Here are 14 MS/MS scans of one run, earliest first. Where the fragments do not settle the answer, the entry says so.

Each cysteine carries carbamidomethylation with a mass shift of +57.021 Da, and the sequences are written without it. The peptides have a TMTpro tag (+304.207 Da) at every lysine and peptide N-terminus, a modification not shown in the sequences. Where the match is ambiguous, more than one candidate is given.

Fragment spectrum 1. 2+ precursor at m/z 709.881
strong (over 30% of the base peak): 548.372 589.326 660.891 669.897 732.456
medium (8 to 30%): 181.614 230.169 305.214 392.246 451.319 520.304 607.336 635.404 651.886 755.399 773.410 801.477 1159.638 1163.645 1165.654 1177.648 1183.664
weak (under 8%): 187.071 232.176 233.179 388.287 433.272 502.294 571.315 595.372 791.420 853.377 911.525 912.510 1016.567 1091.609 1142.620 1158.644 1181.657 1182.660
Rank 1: SQS[+79.9663]PSPK
Reliability: 99%
Matched intensity: 58%; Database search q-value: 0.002; Precursor neutral mass: 1417.747 Da
Ion assignments:
| m/z | ion |
|---|---|
| 548.372 | y(2) |
| 660.891 | precursor-H3PO4^2+ |
| 589.326 | b(3)-H3PO4 |
| 732.456 | y(4) |
| 392.246 | b(1) |
| 520.304 | b(2) |
| 305.214 | cleaved tag |
| 451.319 | y(1) |
| 773.410 | b(5)-H3PO4 |
| 801.477 | y(5)-H3PO4 |
| 635.404 | y(3) |
| 853.377 | b(5)-H2O |
| 502.294 | b(2)-H2O |

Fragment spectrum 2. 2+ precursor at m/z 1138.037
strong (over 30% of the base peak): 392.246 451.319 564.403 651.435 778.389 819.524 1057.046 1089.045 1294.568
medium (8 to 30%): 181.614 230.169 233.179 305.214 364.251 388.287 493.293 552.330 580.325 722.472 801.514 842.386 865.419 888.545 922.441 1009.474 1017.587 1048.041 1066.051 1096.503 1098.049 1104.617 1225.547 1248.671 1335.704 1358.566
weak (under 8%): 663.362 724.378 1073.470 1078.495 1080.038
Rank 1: STSM[+15.9949]DSGSSES[+79.9663]PASLK
Reliability: 98%
Matched intensity: 72%; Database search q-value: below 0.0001; Precursor neutral mass: 2274.059 Da
Ion assignments:
| m/z | ion |
|---|---|
| 451.319 | y(1) |
| 819.524 | y(5) |
| 651.435 | y(3) |
| 778.389 | b(5)-CH4SO |
| 564.403 | y(2) |
| 392.246 | b(1) |
| 1089.045 | precursor-H3PO4^2+ |
| 305.214 | cleaved tag |
| 580.325 | b(3) |
| 842.386 | b(5) |
| 1335.704 | y(11)-H3PO4 |
| 1358.566 | b(11)-H3PO4 |
| 888.545 | y(6)-H3PO4 |
| 493.293 | b(2) |
| 922.441 | b(7)-CH4SO |
| 1009.474 | b(8)-CH4SO |
| 1017.587 | y(7)-H3PO4 |
| 1225.547 | b(10)-CH4SO |
| 552.330 | a(3) |
| 865.419 | b(6)-CH4SO |
| 364.251 | a(1) |
| 1104.617 | y(8)-H3PO4 |
| 1096.503 | b(9)-CH4SO |
| 722.472 | y(4) |
| 801.514 | y(5)-H2O |
| 1248.671 | y(10)-H3PO4 |
| 663.362 | b(4)-CH4SO |
| 1073.470 | b(8) |

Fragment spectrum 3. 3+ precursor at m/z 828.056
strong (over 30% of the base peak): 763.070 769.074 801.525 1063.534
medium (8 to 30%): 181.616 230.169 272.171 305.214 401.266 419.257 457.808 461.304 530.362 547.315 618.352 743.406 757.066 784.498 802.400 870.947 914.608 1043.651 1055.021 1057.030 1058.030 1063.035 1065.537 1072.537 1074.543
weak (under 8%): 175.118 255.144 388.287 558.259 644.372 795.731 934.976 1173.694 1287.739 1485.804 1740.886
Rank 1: NQAS[+79.9663]DS[+79.9663]ENEELPKPR
Reliability: 99%
Matched intensity: 36%; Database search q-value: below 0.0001; Precursor neutral mass: 2481.146 Da
Ion assignments:
| m/z | ion |
|---|---|
| 801.525 | y(4) |
| 272.171 | y(2) |
| 419.257 | b(1) |
| 547.315 | b(2) |
| 618.352 | b(3) |
| 802.400 | b(5)-H3PO4 |
| 457.808 | y(5)^2+ |
| 784.498 | y(4)-NH3 |
| 401.266 | y(4)^2+ |
| 305.214 | cleaved tag |
| 914.608 | y(5) |
| 1043.651 | y(6) |
| 175.118 | y(1) |
| 255.144 | y(2)-NH3 |

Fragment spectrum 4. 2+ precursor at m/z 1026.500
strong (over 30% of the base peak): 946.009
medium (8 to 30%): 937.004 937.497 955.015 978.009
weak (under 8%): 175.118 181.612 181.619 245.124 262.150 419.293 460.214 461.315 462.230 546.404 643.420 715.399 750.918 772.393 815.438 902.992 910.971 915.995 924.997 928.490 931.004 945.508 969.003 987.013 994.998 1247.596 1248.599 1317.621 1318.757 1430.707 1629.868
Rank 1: RLS[+79.9663]AQFENLM[+15.9949]AESR
Reliability: 90%
Matched intensity: 10%; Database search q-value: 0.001; Precursor neutral mass: 2050.985 Da
Ion assignments:
| m/z | ion |
|---|---|
| 262.150 | y(2) |
| 461.315 | b(1) |
| 175.118 | y(1) |
| 643.420 | b(3)-H3PO4 |
| 1247.596 | y(11)-CH4SO |
| 772.393 | y(7)-CH4SO |
| 245.124 | y(2)-NH3 |
| 546.404 | a(2) |
| 462.230 | y(4) |

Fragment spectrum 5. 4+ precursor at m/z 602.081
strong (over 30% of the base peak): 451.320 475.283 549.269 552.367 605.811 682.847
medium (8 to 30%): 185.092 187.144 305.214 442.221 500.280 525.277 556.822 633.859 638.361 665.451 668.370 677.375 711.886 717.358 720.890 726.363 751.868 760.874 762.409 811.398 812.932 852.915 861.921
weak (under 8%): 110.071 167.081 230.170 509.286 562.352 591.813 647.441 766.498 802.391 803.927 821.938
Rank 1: TS[+79.9663]PGRVDLPGSSTTLTK
Reliability: 70%
Next best: T[+79.9663]SPGRVDLPGSSTTLTK 30%
Precursor neutral mass: 2404.295 Da
Ion assignments under the best match:
| m/z | ion |
|---|---|
| 552.367 | y(2) |
| 605.811 | b(8)^2+ |
| 451.320 | y(1) |
| 549.269 | b(7)^2+ |
| 682.847 | b(10)^2+ |
| 475.283 | b(2)-H3PO4 |
| 717.358 | b(11)-H2O^2+ |
| 500.280 | b(7)-H3PO4^2+ |
| 665.451 | y(3) |
| 556.822 | b(8)-H3PO4^2+ |
| 633.859 | b(10)-H3PO4^2+ |
| 760.874 | b(12)-H2O^2+ |
| 638.361 | internal PGRVDL |
| 677.375 | b(11)-H3PO4^2+ |
| 726.363 | b(11)^2+ |
| 442.221 | b(5)^2+ |
| 720.890 | b(12)-H3PO4^2+ |
| 811.398 | b(13)-H2O^2+ |
| 305.214 | cleaved tag |
| 861.921 | b(14)-H2O^2+ |
| 525.277 | internal PGRVD |
| 766.498 | y(4) |
| 647.441 | y(3)-H2O |
| 821.938 | b(14)-H3PO4^2+ |

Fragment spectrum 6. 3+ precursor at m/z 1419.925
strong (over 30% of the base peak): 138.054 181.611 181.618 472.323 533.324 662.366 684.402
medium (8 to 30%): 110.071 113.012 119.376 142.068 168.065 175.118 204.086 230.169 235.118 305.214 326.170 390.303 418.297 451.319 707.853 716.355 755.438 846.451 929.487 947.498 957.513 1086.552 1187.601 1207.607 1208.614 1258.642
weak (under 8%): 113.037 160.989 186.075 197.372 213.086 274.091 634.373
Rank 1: IDEPSTPYHSM[+15.9949]M[+15.9949]GDDEDACS[+79.9663]DTEATEAMAPDILAR
Reliability: 45%
Next best: IDEPSTPYHSM[+15.9949]M[+15.9949]GDDEDACSDT[+79.9663]EATEAMAPDILAR 25%; IDEPSTPYHS[+79.9663]M[+15.9949]M[+15.9949]GDDEDACSDTEATEAMAPDILAR 20%
Precursor neutral mass: 4256.753 Da
Ion assignments under the best match:
| m/z | ion |
|---|---|
| 472.323 | y(4) |
| 533.324 | b(2) |
| 662.366 | b(3) |
| 684.402 | y(6) |
| 418.297 | b(1) |
| 175.118 | y(1) |
| 755.438 | y(7) |
| 110.071 | immonium H |
| 947.498 | b(6) |
| 1187.601 | y(11) |
| 846.451 | b(5) |
| 1208.614 | b(8) isotope |
| 957.513 | y(9) |
| 305.214 | cleaved tag |
| 390.303 | a(1) |
| 326.170 | internal PDI |
| 1258.642 | y(12) |
| 716.355 | b(10)^2+ |
| 929.487 | b(6)-H2O |
| 1207.607 | b(8) |
| 1086.552 | y(10) |
| 213.086 | internal PD |
| 634.373 | a(3) |

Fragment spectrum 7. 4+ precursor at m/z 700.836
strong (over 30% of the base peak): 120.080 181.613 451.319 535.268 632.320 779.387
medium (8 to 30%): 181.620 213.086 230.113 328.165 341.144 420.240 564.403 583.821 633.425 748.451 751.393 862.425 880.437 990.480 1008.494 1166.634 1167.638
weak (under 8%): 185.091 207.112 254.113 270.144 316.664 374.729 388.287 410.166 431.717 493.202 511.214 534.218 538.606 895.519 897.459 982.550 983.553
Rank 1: DDPFTQPDQSTPSSFDS[+79.9663]LK
Reliability: 99%
Matched intensity: 80%; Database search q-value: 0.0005; Precursor neutral mass: 2799.315 Da
Ion assignments:
| m/z | ion |
|---|---|
| 535.268 | b(2) |
| 451.319 | y(1) |
| 120.080 | immonium F |
| 632.320 | b(3) |
| 779.387 | b(4) |
| 341.144 | internal QPD |
| 748.451 | y(4)-H3PO4 |
| 1008.494 | b(6) |
| 862.425 | b(5)-H2O |
| 1167.638 | y(8)-H3PO4 isotope |
| 1166.634 | y(8)-H3PO4 |
| 213.086 | internal DP |
| 751.393 | a(4) |
| 230.113 | internal TQ |
| 633.425 | y(3)-H3PO4 |
| 564.403 | y(2) |
| 583.821 | y(8)-H3PO4^2+ |
| 880.437 | b(5) |
| 990.480 | b(6)-H2O |
| 420.240 | b(1) |
| 185.091 | internal PS |
| 374.729 | y(4)-H3PO4^2+ |
| 534.218 | internal PSSFD |
| 895.519 | y(5)-H3PO4 |
| 983.553 | y(6)-H3PO4 isotope |
| 982.550 | y(6)-H3PO4 |

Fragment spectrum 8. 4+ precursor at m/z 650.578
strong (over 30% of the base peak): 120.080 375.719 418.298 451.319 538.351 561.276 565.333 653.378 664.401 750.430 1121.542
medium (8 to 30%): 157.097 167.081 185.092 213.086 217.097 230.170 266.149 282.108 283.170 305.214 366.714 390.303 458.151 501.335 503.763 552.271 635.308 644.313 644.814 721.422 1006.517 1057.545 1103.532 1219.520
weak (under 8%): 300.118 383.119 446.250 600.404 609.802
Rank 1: IM[+15.9949]VGS[+79.9663]TDDPSVFSLPDSK
Reliability: 75%
Next best: IM[+15.9949]VGST[+79.9663]DDPSVFSLPDSK 25%
Precursor neutral mass: 2598.283 Da
Ion assignments under the best match:
| m/z | ion |
|---|---|
| 750.430 | y(4) |
| 538.351 | y(2) |
| 375.719 | y(4)^2+ |
| 565.333 | b(2) |
| 418.298 | b(1) |
| 1121.542 | b(8)-H3PO4 |
| 653.378 | y(3) |
| 120.080 | immonium F |
| 451.319 | y(1) |
| 664.401 | b(3) |
| 167.081 | internal PS-H2O |
| 185.092 | internal PS |
| 721.422 | b(4) |
| 213.086 | internal DP |
| 1219.520 | b(8) |
| 305.214 | cleaved tag |
| 1006.517 | b(7)-H3PO4 |
| 282.108 | internal DPS-H2O |
| 366.714 | y(4)-H2O^2+ |
| 157.097 | internal VG |
| 501.335 | b(2)-CH4SO |
| 390.303 | a(1) |
| 300.118 | internal DPS |
| 600.404 | b(3)-CH4SO |

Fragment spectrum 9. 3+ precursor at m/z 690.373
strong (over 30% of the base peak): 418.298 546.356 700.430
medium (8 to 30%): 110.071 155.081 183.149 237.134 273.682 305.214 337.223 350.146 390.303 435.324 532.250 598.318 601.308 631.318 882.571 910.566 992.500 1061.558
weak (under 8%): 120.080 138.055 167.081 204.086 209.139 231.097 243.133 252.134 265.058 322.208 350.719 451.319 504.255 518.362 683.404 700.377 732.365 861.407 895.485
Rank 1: LQPGPLPS[+79.9663]PTVHVTEL
Reliability: 90%
Matched intensity: 66%; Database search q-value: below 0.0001; Precursor neutral mass: 2068.097 Da
Ion assignments:
| m/z | ion |
|---|---|
| 546.356 | b(2) |
| 700.430 | b(4) |
| 418.298 | b(1) |
| 237.134 | internal VH |
| 598.318 | y(5) |
| 110.071 | immonium H |
| 910.566 | b(6) |
| 1061.558 | y(10)-H3PO4 |
| 882.571 | a(6) |
| 305.214 | cleaved tag |
| 155.081 | internal PG |
| 390.303 | a(1) |
| 209.139 | internal VH-CO |
| 518.362 | a(2) |
| 265.058 | internal PS[+79.9663] |
| 895.485 | y(8) |
| 243.133 | y(2)-H2O |
| 231.097 | internal TE |
| 252.134 | internal PGP |
| 683.404 | b(4)-NH3 |

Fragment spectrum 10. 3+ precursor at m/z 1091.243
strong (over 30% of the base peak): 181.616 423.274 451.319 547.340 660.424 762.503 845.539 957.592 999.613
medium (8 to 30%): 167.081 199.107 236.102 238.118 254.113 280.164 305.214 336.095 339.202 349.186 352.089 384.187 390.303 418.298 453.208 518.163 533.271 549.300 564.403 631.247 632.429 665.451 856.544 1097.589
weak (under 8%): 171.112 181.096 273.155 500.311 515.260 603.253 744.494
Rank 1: IEIPVTPTGQSVPSS[+79.9663]PSIPGT[+79.9663]PTLK
Reliability: 40%
Next best: IEIPVTPT[+79.9663]GQSVPSSPSIPGT[+79.9663]PTLK 15%; IEIPVTPTGQS[+79.9663]VPSSPSIPGT[+79.9663]PTLK 15%; IEIPVTPTGQSVPS[+79.9663]SPSIPGT[+79.9663]PTLK 10%; something unlisted 20%
Precursor neutral mass: 3270.707 Da
Ion assignments under the best match:
| m/z | ion |
|---|---|
| 660.424 | b(3) |
| 547.340 | b(2) |
| 762.503 | y(4) |
| 451.319 | y(1) |
| 845.539 | y(5)-H3PO4 |
| 957.592 | b(6) |
| 423.274 | y(5)-H3PO4^2+ |
| 999.613 | y(7)-H3PO4 |
| 418.298 | b(1) |
| 564.403 | y(2) |
| 856.544 | b(5) |
| 336.095 | internal PGT[+79.9663] |
| 549.300 | y(7)^2+ |
| 384.187 | internal PTGQ |
| 352.089 | internal PSS[+79.9663] |
| 305.214 | cleaved tag |
| 390.303 | a(1) |
| 665.451 | y(3) |
| 632.429 | a(3) |
| 1097.589 | y(7) |
| 199.107 | internal TP |
| 181.096 | internal TP-H2O |
| 171.112 | internal TP-CO |
| 500.311 | y(7)-H3PO4^2+ |
| 744.494 | y(4)-H2O |

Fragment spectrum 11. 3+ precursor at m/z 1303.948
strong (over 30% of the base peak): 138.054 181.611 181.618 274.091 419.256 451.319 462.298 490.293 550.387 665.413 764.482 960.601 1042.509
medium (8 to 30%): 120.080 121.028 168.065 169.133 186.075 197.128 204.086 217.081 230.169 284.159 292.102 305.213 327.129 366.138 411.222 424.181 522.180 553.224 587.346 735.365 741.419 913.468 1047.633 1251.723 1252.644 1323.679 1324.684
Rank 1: NAPPGGDEPLAETES[+79.9663]ES[+79.9663]EAELAGFSPVVDVK
Reliability: 45%
Next best: NAPPGGDEPLAET[+79.9663]ESES[+79.9663]EAELAGFSPVVDVK 25%; NAPPGGDEPLAET[+79.9663]ES[+79.9663]ESEAELAGFSPVVDVK 25%
Precursor neutral mass: 3908.822 Da
Ion assignments under the best match:
| m/z | ion |
|---|---|
| 490.293 | b(2) |
| 451.319 | y(1) |
| 419.256 | b(1) |
| 550.387 | y(2) |
| 1042.509 | b(8) |
| 665.413 | y(3) |
| 960.601 | y(6) |
| 764.482 | y(4) |
| 462.298 | a(2) |
| 913.468 | b(7) |
| 1252.644 | b(10) |
| 1047.633 | y(7) |
| 587.346 | b(3) |
| 411.222 | internal EPLA |
| 169.133 | internal PV-CO |
| 305.213 | cleaved tag |
| 553.224 | internal PPGGDE |
| 1251.723 | y(9) |
| 424.181 | internal PPGGD |
| 197.128 | internal PV |
| 1324.684 | b(11) isotope |
| 1323.679 | b(11) |
| 284.159 | internal SPV |
| 120.080 | immonium F |
| 327.129 | internal PGGD |
| 741.419 | b(5) |

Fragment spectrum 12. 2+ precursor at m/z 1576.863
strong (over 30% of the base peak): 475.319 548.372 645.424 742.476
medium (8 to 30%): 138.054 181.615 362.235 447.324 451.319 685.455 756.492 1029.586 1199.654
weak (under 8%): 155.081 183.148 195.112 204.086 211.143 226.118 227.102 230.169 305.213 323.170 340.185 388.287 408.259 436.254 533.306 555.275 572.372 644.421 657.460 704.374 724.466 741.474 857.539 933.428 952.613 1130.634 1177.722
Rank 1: GIPLATGDTS[+79.9663]PEPELLPGAPLPPPK
Reliability: 98%
Matched intensity: 88%; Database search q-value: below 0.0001; Precursor neutral mass: 3151.711 Da
Ion assignments:
| m/z | ion |
|---|---|
| 742.476 | y(4) |
| 645.424 | y(3) |
| 548.372 | y(2) |
| 475.319 | b(2) |
| 451.319 | y(1) |
| 362.235 | b(1) |
| 447.324 | a(2) |
| 685.455 | b(4) |
| 1029.586 | b(8) |
| 756.492 | b(5) |
| 1199.654 | b(10)-H3PO4 |
| 226.118 | internal PGA |
| 227.102 | internal PE |
| 340.185 | internal PEL |
| 1177.722 | y(9) |
| 857.539 | b(6) |
| 436.254 | internal PGAPL |
| 323.170 | internal PGAP |
| 305.213 | cleaved tag |
| 211.143 | internal IP |
| 952.613 | y(6) |
| 657.460 | a(4) |
| 555.275 | internal PLATGD |
| 183.148 | internal IP-CO |
| 195.112 | internal PP |
| 724.466 | y(4)-H2O |
| 533.306 | internal PGAPLP |
| 155.081 | internal PG |
| 1130.634 | b(9) |
| 572.372 | b(3) |

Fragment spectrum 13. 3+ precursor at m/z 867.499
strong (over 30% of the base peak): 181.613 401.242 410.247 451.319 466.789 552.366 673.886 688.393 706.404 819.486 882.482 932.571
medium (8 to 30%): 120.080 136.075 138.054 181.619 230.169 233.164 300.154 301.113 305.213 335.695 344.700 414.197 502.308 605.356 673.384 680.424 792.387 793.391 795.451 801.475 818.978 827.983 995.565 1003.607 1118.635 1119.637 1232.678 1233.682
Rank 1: QATTIIADNIIFLSDQTK
Reliability: 99%
Matched intensity: 55%; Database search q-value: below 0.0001; Precursor neutral mass: 2599.475 Da
Ion assignments:
| m/z | ion |
|---|---|
| 819.486 | b(5) |
| 451.319 | y(1) |
| 706.404 | b(4) |
| 932.571 | b(6) |
| 688.393 | b(4)-H2O |
| 552.366 | y(2) |
| 882.482 | y(5) |
| 120.080 | immonium F |
| 1233.682 | b(9) isotope |
| 305.213 | cleaved tag |
| 301.113 | internal ADN |
| 414.197 | internal IADN |
| 801.475 | b(5)-H2O |
| 1232.678 | b(9) |
| 680.424 | y(3) |
| 605.356 | b(3) |
| 995.565 | y(6) |
| 1118.635 | b(8) |
| 795.451 | y(4) |
| 1003.607 | b(7) |
| 300.154 | internal IAD |

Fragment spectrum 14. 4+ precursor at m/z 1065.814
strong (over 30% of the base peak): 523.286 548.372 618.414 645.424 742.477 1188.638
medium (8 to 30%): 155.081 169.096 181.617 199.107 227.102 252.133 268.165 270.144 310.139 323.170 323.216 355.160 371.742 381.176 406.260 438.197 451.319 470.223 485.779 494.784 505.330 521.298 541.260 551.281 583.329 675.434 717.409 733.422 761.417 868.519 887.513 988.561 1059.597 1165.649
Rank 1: TVLGPDTAEPATAEAAVAPPDAGLPLPGLPAEGS[+79.9663]PPPK
Reliability: 90%
Matched intensity: 83%; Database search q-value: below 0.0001; Precursor neutral mass: 4259.227 Da
Ion assignments:
| m/z | ion |
|---|---|
| 1188.638 | b(9) |
| 742.477 | y(4) |
| 645.424 | y(3) |
| 618.414 | b(3) |
| 548.372 | y(2) |
| 551.281 | internal PPDAGL |
| 252.133 | internal PAT-H2O |
| 675.434 | b(4) |
| 227.102 | internal EP |
| 505.330 | b(2) |
| 1059.597 | b(8) |
| 451.319 | y(1) |
| 470.223 | internal PATAE |
| 270.144 | internal PAT |
| 310.139 | internal PPD |
| 887.513 | b(6) |
| 1165.649 | y(9)-H3PO4 |
| 583.329 | y(9)-H3PO4^2+ |
| 169.096 | internal PA |
| 381.176 | internal APPD |
| 541.260 | internal PATAEA |
| 438.197 | internal PPDAG |
| 988.561 | b(7) |
| 323.216 | y(3)^2+ |
| 371.742 | y(4)^2+ |
| 355.160 | internal PAEG |
| 199.107 | internal EP-CO |
| 406.260 | b(1) |
| 268.165 | internal LGP |
| 155.081 | internal GP |
| 868.519 | y(6)-H3PO4 |

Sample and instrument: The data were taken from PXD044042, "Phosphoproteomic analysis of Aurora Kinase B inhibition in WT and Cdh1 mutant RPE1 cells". The sample is from Homo sapiens. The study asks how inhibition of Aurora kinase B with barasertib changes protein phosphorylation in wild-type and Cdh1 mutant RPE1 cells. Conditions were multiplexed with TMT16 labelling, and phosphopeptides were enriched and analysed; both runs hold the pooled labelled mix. The sample: strain: RPE1; material: cells; tmt mix: wild type and Cdh1 mutant, barasertib and untreated. Proteins were subjected to digestion with trypsin. Peptides were fragmented with HCD and the spectra were recorded on Orbitrap Eclipse.